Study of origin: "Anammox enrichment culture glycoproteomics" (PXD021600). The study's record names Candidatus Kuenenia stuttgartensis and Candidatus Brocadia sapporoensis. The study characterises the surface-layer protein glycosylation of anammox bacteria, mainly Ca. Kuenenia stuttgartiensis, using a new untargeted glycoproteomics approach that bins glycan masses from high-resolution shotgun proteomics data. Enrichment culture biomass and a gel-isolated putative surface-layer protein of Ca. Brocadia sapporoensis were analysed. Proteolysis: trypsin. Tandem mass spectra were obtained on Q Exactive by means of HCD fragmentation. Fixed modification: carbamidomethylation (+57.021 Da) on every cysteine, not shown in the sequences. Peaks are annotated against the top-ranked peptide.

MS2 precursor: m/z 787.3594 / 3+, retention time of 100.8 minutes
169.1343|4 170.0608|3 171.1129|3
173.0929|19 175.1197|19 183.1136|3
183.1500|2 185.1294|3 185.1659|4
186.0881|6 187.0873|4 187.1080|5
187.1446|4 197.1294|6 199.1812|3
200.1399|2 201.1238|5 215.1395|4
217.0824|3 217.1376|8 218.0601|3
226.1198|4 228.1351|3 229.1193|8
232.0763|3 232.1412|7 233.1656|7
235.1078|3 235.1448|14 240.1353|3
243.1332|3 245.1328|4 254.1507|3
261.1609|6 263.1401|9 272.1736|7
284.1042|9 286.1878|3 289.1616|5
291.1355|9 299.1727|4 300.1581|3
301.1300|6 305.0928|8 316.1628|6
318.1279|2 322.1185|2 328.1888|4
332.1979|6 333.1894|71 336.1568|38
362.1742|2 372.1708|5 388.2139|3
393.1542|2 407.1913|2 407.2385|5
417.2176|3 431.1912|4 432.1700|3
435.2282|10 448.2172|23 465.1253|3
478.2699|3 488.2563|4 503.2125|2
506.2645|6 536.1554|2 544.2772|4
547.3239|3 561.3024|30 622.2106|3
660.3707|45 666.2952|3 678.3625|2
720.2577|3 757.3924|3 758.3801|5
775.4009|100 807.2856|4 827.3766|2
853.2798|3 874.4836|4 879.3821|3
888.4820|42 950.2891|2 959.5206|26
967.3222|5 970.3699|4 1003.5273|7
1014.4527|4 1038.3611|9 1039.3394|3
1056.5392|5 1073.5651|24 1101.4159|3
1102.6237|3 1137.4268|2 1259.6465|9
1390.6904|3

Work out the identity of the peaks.
y1 +R at 175.1197; y2 +G at 232.1412; y3 +T at 333.1894; y4 +D at 448.2172; y5 +I at 561.3024; y6 +V at 660.3707; y7 +D at 775.4009; y8 +I at 888.4820; y9 +A at 959.5206; y10 +N at 1073.5651; y11 +W at 1259.6465; y12 +M at 1390.6904; b2 +TA at 173.0929; b3 +Y at 336.1568; b4 +V at 435.2282; b5 +A at 506.2645; b6 +C at 666.2952; b10 at 1101.4159; y3-NH3 at 316.1628; y4-NH3 at 431.1912; y5-NH3 at 544.2772; y7-H2O at 757.3924; y10-NH3 at 1056.5392; b4-H2O at 417.2176; b5-H2O at 488.2563; a5 at 478.2699; int VA at 171.1129; int AI at 185.1294; int NA at 186.0881; int ID-CO at 201.1238; int DT at 217.0824; int GC at 218.0601; int ID at 229.1193; int AC at 232.0763; int AY at 235.1078; int YV-CO at 235.1448; int YV at 263.1401; int NAI at 299.1727; int AID at 300.1581; int WN at 301.1300; int CSG at 305.0928; int MW at 318.1279; int IDV at 328.1888; int WNA at 372.1708; int MWN at 432.1700; int CSGC at 465.1253; int MWNA at 503.2125

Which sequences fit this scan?
TAYVACSGCMWNAIDVIDTGR
Match probability: 99%